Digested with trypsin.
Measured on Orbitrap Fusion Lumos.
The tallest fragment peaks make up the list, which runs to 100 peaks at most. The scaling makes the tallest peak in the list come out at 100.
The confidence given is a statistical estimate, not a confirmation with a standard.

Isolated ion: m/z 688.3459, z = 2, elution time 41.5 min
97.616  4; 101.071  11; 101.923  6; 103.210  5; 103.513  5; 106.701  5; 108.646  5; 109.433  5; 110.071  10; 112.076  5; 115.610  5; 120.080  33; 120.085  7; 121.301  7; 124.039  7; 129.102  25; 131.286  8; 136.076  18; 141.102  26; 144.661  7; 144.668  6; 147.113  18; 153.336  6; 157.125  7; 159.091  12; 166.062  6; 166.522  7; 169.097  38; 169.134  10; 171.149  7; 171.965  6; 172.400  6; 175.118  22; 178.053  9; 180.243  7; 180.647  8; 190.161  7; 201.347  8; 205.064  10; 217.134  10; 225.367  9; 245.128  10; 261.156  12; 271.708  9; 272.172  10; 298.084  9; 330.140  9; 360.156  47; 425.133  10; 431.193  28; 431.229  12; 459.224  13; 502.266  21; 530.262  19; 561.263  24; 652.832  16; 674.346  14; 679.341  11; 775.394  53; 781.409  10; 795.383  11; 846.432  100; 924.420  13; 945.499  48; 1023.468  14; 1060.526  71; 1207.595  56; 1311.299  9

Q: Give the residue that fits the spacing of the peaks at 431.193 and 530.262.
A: The residue mass of valine (V) is 99.068, which matches the gap of 99.069.

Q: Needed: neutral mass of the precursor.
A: The expression (m/z − 1.00728) × 2 evaluates to 1374.677 Da.

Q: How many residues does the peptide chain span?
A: Residue count: 12.

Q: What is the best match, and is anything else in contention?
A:
  APFDVATLEQER (very high, 99%)

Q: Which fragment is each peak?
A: y1 175.12, y4 561.26, y5 674.35, y6 775.39, y7 846.43, y8 945.50, y9 1060.53, y10 1207.60, y11(2+) 652.83, b2 169.10, b4 431.19, b5 530.26, a2 141.10, a5 502.27, precursor-H2O(2+) 679.34, int PF-CO 217.13, int PF 245.13, int PFD 360.16, int PFDV 459.22, Imm-Q 101.07, Imm-F 120.08

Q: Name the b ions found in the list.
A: b2, b4 and b5.

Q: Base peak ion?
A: Ion y7 is the peak at m/z 846.432: the last 7 residues (ATLEQER), charge 1+.

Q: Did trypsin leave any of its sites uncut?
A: No missed cleavages.

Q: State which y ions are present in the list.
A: y1, y4, y5, y6, y7, y8, y9, y10 and y11.